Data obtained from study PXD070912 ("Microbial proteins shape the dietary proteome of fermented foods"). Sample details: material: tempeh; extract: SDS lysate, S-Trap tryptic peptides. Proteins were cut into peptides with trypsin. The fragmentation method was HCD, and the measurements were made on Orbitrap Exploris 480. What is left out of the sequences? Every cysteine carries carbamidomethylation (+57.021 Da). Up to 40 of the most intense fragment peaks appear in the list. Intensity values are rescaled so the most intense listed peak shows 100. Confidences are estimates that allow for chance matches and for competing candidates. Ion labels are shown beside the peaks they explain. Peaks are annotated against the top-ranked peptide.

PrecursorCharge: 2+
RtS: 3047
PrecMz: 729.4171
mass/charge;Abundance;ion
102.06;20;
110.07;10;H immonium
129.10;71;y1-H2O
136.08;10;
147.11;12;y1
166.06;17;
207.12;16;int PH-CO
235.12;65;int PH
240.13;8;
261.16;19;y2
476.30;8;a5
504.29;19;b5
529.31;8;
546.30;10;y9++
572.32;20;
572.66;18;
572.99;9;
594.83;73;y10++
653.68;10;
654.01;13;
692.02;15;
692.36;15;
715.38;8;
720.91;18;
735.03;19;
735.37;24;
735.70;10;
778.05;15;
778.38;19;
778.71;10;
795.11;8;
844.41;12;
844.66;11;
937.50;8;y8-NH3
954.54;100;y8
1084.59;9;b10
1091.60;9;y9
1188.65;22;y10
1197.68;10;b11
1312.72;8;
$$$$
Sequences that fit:
- LGVPHPLQQNLNK (confidence 99%)
Chemical formula: C65H108N20O18
Precursor mass error: +3.2 ppm
Matched intensity: 59%
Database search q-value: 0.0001
Measured neutral mass: 1456.820 Da